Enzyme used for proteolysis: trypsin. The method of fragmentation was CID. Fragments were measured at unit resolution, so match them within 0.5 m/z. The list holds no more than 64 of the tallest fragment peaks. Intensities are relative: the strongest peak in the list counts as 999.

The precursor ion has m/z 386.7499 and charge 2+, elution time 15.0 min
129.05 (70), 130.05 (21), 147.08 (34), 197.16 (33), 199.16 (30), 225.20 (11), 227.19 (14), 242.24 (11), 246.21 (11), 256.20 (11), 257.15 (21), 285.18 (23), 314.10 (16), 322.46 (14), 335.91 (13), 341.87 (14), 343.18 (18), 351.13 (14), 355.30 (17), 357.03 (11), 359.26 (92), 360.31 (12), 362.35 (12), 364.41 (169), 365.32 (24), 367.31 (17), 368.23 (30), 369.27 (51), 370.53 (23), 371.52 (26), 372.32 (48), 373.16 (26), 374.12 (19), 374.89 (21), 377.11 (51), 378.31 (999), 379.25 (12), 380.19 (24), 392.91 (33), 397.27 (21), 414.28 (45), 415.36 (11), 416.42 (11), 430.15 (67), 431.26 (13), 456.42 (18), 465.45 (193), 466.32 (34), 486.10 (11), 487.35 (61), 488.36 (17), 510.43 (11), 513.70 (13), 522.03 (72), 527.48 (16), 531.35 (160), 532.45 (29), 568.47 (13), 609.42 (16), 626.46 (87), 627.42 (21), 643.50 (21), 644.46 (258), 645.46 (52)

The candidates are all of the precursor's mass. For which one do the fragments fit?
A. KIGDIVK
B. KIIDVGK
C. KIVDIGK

KIGDIVK (A).

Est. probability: 0.95
Peak identities: 147.08: y1; 359.26: y3; 531.35: y5; 644.46: y6; 414.28: b4; 626.46: b6; 397.27: b4-17; 360.31: y3+i; 415.36: b4+i; 532.45: y5+i; 645.46: y6+i